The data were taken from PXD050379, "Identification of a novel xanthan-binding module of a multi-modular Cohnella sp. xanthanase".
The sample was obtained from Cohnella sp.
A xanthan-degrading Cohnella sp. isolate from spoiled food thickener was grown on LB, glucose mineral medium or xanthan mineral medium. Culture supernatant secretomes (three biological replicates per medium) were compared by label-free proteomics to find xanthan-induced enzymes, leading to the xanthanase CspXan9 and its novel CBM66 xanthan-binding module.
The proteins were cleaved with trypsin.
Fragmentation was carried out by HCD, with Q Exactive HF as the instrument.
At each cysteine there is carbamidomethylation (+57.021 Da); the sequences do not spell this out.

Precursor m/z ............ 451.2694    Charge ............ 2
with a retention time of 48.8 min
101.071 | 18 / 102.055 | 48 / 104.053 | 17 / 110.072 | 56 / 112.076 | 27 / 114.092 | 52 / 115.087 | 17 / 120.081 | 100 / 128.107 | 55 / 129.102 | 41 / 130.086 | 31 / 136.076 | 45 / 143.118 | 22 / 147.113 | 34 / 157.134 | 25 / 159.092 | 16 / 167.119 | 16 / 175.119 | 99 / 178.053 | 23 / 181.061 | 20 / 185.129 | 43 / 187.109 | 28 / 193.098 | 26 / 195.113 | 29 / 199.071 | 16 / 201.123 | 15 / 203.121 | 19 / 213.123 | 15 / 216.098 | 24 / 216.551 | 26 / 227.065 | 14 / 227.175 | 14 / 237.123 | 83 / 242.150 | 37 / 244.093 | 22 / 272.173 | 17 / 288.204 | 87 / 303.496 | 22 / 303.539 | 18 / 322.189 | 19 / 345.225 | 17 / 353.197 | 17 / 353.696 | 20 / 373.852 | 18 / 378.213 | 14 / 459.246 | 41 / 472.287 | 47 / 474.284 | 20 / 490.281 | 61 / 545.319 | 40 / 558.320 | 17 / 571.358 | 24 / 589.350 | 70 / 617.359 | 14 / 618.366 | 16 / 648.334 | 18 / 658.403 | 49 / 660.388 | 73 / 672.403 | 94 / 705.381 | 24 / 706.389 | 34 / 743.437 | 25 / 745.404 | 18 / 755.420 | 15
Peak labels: {"101.071": "a2", "104.053": "imm(M)", "175.119": "y1", "242.150": "b3", "490.281": "y4", "589.350": "y5", "660.388": "y6"}
Peptide candidates:
- AGLAVAIMR: 0.95
Theoretical neutral mass: 900.5215 Da
Precursor error: +3.0 ppm
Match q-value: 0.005
Protein: L-fucose isomerase (fucI, A0ABT6TFW0)
Measured neutral mass: 900.524 Da
Order taken from the database: A1-L3, A6-M8